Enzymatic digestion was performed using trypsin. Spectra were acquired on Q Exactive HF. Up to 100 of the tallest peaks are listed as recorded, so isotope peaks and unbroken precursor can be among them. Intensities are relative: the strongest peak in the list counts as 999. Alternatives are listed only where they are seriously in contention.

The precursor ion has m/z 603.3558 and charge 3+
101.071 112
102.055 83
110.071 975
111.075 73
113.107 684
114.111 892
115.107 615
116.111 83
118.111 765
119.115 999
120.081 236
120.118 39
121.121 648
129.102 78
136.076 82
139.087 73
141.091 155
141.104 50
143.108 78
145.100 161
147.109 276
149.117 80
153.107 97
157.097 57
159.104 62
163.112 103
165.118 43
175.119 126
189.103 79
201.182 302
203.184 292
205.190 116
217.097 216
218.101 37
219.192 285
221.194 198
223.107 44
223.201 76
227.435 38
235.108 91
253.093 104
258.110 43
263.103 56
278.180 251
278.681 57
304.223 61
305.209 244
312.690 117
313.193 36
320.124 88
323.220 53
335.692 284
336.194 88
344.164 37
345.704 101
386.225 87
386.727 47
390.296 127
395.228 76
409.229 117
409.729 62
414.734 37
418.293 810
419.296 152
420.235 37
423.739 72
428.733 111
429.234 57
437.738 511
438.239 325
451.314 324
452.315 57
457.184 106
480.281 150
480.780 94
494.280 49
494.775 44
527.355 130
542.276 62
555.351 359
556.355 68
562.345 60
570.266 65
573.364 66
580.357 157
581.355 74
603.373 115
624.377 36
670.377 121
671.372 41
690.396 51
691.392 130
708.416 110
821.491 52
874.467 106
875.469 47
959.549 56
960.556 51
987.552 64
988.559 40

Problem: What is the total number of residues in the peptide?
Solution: 10 residues in total.

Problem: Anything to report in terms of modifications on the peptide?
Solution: Yes, namely an iTRAQ 8-plex tag on the N-terminus, deamidation on N3 and an iTRAQ 8-plex tag on K10.

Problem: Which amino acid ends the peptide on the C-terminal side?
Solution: It is lysine (K).

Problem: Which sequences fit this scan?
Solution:
* (+304.21)-IHN(+0.98)FGLIQEK(+304.21) [near certain]

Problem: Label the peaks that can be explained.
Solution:
reporter	119.115
H immonium	110.071
reporter	114.111
b1	418.293
reporter	118.111
reporter	113.107
reporter	121.121
reporter	115.107
b5^2	437.738
b2	555.351
b5^2 13C	438.239
y1	451.314
b3^2	335.692
b2^2	278.180
tag ion	305.209
y2	580.357
b1 13C	419.296
y3-NH3	691.392
a2	527.355
a1	390.296
b3	670.377
b4^2	409.229
Q immonium	101.071
b5-H2O^2	428.733
y3	708.416
b5	874.467
internal-HN(+0.98)	253.093
y3-H2O^2	345.704
internal-N(+0.98)F-CO	235.108
internal-N(+0.98)FG	320.124
b3^2 13C	336.194
reporter	116.111
E immonium	102.055
y2 13C	581.355
H immonium 13C	111.075
b2 13C	556.355
b6	987.552
b4^2 13C	409.729
y2-H2O	562.345
y1 13C	452.315
b5-H2O^2 13C	429.234
b2^2 13C	278.681
internal-N(+0.98)F	263.103
a6	959.549
y4	821.491
a6 13C	960.556
y3-H2O	690.396
b6^2	494.280
b5 13C	875.469
b6 13C	988.559
reporter	120.118

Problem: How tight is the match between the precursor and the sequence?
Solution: Expected m/z 603.3557; deviation +0.1 ppm.

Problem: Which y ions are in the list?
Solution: y1, y2, y3 and y4.